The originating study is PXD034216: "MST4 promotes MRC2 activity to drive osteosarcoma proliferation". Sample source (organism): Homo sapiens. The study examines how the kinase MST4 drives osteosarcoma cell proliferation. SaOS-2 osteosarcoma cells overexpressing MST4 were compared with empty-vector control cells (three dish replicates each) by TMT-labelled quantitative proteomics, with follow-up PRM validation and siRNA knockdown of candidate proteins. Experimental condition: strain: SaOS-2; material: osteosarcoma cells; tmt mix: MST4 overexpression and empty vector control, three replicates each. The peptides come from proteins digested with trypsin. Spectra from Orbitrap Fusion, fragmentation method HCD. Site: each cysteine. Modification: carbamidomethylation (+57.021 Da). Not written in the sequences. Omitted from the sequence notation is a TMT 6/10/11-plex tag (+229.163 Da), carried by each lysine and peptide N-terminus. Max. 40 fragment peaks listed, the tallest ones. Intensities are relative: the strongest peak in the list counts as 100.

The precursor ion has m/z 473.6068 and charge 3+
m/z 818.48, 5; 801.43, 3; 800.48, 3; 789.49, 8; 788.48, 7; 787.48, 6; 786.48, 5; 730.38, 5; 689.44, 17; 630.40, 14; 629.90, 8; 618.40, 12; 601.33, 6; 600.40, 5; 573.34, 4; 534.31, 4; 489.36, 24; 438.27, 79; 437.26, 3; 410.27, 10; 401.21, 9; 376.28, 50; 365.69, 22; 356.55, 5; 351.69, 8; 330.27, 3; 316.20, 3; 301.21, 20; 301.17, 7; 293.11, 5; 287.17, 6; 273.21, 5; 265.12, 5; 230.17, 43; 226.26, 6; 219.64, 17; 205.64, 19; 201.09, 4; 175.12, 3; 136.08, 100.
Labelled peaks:
ion	m/z
y1	376.28
y2	489.36
y3	618.40
y4	689.44
y5	818.48
b1	301.21
b2	438.27
b2^2	219.64
b3	601.33
b3^2	301.17
b4	730.38
b4^2	365.69
b5^2	401.21
y3-H2O	600.40
y5-H2O	800.48
a1	273.21
a2	410.27
a3	573.34
int(EA)	201.09
int(YE-CO)	265.12
int(YE)	293.11
Y immonium	136.08
whole tag	230.17
First choice: AHYEAEIK
How sure: almost certain, 99%
Theoretical neutral mass: 1417.7971 Da | Intensity explained: 80% | Bond coverage: 7 of 7 | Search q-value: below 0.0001 | Precursor neutral mass: 1417.799 Da